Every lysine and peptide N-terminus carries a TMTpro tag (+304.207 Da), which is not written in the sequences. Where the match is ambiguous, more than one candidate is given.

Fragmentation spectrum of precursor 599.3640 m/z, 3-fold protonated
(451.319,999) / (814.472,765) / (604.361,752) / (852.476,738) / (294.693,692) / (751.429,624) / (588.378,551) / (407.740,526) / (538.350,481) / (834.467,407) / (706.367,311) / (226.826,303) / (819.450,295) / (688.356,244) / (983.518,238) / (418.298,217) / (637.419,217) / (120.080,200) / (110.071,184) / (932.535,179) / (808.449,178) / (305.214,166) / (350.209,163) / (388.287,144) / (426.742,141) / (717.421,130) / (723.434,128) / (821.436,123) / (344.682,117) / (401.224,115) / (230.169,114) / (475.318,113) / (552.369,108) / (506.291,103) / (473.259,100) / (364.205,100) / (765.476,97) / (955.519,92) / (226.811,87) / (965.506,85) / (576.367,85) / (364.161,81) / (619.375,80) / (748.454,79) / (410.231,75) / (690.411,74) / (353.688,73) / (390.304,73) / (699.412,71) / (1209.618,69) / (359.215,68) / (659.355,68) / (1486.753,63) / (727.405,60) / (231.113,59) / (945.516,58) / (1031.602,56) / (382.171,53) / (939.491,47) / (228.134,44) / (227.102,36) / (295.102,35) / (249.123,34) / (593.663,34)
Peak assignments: 305.214: tag ion, 451.319: y(1), 538.350: y(2), 637.419: y(3), 688.356: b(4)-H2O, 706.367: b(4), 748.454: y(4)-NH3, 765.476: y(4), 819.450: b(5), 932.535: b(6), 1031.602: b(7)
Top candidate: EGQSILVQVSK (very high, 99%)
Modifications: only the fixed ones; Molecular formula: C67[13C]14H140N16[15N]4O24; Calculated monoisotopic mass: 1795.0700 Da; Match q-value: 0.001
Probably mixed in: LGEFTMPEHK/3 at m/z 599.67, with 475.318: b(2), 588.378: y(2), 604.361: b(3), 717.421: y(3), 751.429: b(4), 814.472: y(4), 852.476: b(5), 945.516: y(5), 983.518: b(6), 1209.618: b(8)

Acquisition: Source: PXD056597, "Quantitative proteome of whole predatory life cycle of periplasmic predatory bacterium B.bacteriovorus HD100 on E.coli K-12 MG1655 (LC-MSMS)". Taxonomy: Bdellovibrio bacteriovorus HD100. Sample details: strain: HD100 and K-12 MG1655; material: cell pellet; genotype: wild type; medium: Ca/HEPES buffer. The proteins underwent trypsin digestion. Instrument used: Orbitrap Fusion Lumos.